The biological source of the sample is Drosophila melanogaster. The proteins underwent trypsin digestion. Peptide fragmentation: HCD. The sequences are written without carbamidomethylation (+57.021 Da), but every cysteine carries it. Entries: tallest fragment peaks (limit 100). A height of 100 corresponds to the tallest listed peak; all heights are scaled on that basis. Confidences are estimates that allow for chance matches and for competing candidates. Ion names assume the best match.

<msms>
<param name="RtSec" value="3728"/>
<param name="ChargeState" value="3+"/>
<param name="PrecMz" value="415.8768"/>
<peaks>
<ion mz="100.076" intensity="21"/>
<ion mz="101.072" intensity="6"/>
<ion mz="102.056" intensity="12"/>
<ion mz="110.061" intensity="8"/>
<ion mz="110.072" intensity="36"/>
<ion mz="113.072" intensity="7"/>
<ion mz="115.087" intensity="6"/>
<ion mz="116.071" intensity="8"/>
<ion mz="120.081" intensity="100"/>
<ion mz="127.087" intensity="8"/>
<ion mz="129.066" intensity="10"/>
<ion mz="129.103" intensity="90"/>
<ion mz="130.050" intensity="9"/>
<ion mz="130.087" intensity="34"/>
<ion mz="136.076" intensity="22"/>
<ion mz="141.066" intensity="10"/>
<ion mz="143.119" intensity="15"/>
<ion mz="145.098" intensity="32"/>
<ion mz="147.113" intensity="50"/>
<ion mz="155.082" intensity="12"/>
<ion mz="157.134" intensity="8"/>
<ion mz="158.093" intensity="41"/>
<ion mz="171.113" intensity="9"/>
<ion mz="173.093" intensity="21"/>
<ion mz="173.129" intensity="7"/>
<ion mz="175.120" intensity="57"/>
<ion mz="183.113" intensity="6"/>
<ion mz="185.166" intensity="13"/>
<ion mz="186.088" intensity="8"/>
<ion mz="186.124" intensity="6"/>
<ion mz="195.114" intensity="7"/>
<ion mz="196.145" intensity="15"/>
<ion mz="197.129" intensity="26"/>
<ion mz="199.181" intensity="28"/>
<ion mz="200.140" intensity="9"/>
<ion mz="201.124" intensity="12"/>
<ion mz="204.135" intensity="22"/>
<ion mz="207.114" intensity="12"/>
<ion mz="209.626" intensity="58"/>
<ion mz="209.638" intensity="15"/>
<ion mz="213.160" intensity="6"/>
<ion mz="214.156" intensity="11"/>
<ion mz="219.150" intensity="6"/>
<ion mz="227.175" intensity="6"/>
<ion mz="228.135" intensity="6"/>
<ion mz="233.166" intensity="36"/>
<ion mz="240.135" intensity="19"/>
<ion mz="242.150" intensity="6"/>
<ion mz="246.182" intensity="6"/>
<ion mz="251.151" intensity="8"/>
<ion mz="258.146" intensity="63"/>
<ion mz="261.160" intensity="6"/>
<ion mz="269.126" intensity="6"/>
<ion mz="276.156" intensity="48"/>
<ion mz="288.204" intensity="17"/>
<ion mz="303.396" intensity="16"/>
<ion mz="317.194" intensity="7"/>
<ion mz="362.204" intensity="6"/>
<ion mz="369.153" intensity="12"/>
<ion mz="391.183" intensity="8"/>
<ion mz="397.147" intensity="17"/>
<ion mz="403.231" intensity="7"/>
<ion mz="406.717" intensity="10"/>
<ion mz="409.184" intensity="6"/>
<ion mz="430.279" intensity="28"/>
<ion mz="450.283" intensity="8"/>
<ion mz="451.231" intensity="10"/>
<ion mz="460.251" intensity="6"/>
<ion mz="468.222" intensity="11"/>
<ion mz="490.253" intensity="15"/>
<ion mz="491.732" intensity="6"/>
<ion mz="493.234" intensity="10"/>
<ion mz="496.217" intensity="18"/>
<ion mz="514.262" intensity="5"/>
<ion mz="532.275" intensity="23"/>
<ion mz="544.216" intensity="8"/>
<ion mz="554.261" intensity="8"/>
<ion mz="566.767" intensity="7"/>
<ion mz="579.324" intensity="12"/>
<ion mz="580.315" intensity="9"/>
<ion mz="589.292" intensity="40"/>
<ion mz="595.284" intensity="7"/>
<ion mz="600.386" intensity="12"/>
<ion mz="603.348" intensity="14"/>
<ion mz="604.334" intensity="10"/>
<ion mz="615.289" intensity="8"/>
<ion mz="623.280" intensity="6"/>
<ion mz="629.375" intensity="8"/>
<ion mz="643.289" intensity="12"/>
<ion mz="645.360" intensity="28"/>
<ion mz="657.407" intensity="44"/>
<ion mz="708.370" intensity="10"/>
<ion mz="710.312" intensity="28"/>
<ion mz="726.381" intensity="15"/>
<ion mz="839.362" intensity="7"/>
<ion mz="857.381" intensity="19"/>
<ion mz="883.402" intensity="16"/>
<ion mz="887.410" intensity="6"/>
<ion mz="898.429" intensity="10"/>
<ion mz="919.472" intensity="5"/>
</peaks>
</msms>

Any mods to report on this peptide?
Negative.

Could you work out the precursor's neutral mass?
1244.609 Da = 3 × (m/z − 1.00728).

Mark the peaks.
147.113: y1 | 276.156: y2 | 391.183: y3 | 490.253: y4 | 726.381: y6 | 898.429: y8 | 493.234: y9^2 | 566.767: y10^2 | 261.160: b2 | 129.103: y1-H2O | 130.087: y1-NH3 | 258.146: y2-H2O | 708.370: y6-H2O | 233.166: a2 | 397.147: int. SGDH | 409.184: int. GDHV | 451.231: int. DHVV | 102.056: Imm-E | 110.072: Imm-H | 120.081: Imm-F

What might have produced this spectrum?
IFSGDHVVDEK - 0.99

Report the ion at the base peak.
The ion Imm-F gives the peak at m/z 120.081; it corresponds to the immonium ion of phenylalanine.

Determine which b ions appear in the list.
b2.

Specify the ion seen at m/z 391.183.
The ion at m/z 391.183 is y3, corresponding to the last 3 residues (DEK), charge 1+.

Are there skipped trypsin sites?
No.